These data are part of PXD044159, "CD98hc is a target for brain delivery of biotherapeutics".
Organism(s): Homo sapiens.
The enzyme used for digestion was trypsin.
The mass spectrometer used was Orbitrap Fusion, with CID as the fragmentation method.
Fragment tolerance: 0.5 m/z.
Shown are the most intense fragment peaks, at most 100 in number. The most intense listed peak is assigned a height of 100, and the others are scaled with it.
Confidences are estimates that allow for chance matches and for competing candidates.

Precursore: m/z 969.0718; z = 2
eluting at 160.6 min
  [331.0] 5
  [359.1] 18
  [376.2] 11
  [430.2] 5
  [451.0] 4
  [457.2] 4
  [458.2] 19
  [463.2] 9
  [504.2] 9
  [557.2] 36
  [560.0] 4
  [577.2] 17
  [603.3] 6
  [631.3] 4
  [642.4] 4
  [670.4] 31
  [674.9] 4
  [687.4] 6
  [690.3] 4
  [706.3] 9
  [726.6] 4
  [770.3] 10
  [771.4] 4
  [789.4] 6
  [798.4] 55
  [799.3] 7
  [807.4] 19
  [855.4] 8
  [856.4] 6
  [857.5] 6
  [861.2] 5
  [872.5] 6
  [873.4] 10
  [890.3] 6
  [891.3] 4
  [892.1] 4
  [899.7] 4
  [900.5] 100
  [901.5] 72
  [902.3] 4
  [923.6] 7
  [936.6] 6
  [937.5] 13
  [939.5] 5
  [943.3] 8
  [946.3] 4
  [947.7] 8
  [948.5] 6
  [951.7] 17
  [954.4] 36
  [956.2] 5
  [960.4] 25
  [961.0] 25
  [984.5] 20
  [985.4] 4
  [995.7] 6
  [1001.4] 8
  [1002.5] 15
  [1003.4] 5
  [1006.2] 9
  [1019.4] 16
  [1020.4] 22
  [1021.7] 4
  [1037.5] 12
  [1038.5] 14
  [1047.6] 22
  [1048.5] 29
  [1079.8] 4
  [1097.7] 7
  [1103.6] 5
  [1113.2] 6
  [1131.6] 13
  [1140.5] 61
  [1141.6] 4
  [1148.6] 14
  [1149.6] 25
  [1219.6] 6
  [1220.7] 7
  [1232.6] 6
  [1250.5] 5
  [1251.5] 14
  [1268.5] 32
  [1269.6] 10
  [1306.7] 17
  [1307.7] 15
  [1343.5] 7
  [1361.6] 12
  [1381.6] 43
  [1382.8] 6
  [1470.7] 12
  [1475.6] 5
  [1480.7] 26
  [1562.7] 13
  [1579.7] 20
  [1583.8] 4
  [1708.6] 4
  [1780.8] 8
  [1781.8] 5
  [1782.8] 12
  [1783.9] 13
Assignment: QILLYSATFPLSVQK[TMT6plex] (confidence 0.99)
Elemental formula: C89[13C]4H150N19[15N]O24 | Calculated monoisotopic mass: 1936.1236 Da | Share of listed intensity explained: 28% | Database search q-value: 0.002 | Species: Homo sapiens | Residues the ladder does not order: Q1-Y5, S6-A7, P10-V13
Fragment ions: 376.2 -> y1 +K[TMT6plex] | 504.2 -> y2 +Q | 900.5 -> y6 | 1047.6 -> y7 +F | 1148.6 -> y8 +T | 1306.7 -> y10 +SA | 631.3 -> b5 | 789.4 -> b7 +SA | 890.3 -> b8 +T | 1037.5 -> b9 +F | 359.1 -> y1-17 | 1131.6 -> y8-17 | 872.5 -> b8-18 | 873.4 -> b8-17 | 1019.4 -> b9-18 | 1020.4 -> b9-17 | 891.3 -> b8 M+1 | 901.5 -> y6 M+1 | 1307.7 -> y10 M+1